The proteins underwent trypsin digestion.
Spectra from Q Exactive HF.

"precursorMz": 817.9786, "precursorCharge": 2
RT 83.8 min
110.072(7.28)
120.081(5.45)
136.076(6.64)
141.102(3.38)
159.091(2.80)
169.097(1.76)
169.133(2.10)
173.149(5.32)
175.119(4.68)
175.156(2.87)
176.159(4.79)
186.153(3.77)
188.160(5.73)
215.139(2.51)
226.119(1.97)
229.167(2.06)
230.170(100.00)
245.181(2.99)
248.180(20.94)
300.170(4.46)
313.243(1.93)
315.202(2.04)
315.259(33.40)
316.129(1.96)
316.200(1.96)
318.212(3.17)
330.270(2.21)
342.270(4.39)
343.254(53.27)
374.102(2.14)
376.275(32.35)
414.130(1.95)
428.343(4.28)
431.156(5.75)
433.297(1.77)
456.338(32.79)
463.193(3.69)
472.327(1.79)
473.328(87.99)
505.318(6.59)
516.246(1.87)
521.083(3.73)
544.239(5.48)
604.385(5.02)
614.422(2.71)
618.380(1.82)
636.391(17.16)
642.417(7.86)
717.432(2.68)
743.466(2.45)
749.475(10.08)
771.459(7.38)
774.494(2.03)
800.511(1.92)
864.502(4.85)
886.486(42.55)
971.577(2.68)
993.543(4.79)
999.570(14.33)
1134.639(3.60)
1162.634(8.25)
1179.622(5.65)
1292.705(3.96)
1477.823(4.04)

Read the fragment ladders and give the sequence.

Precursor m/z 817.9786 at 2+ works out to 1633.943 Da neutral mass.

For the y series, read from the C-terminus and start from water plus a proton (19.018):
y1 376.275: +357.257 = K(+229.16)
y2 473.328: +97.053 = P
y3 636.391: +163.063 = Y
y4 749.475: +113.084 = L/I
y5 864.502: +115.027 = D
y6 993.543: +129.041 = E
y7 1179.622: +186.079 = W
y8 1292.705: +113.083 = L/I
Final y -> MH+: 342.24 = L/I with the terminal +229.16

With a proton (1.007) as the starting point, the b ladder from the N-terminus reads:
b1 343.254: +342.247 = L/I with the terminal +229.16
b2 456.338: +113.084 = L/I
b3 642.417: +186.079 = W
b4 771.459: +129.042 = E
b5 886.486: +115.027 = D
b6 999.570: +113.084 = L/I
b7 1162.634: +163.064 = Y
Spacing between the final b ion and MH+ minus water: 454.31 = a gap that could be K(+229.16) + P

The spectrum matches [TMT6plex]-IIWEDIYPK[TMT6plex], whose calculated mass is 1633.949 Da. Note that the steps do not separate L from I.

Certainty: almost certain, 99%
Fragment annotation:
tag ion	230.170
y2	473.328
b1	343.254
b5	886.486
a1	315.259
b2	456.338
y1	376.275
y3	636.391
b6	999.570
y4	749.475
b7	1162.634
b3	642.417
b4	771.459
imm(Y)	136.076
WED internal	431.156
y7	1179.622
IWED internal	544.239
y5	864.502
y6	993.543
IW internal	300.170
a2	428.343
y8	1292.705
a7	1134.639
imm(W)	159.091
a3	614.422
a6	971.577
a4	743.466
WE internal	316.129
y3-H2O	618.380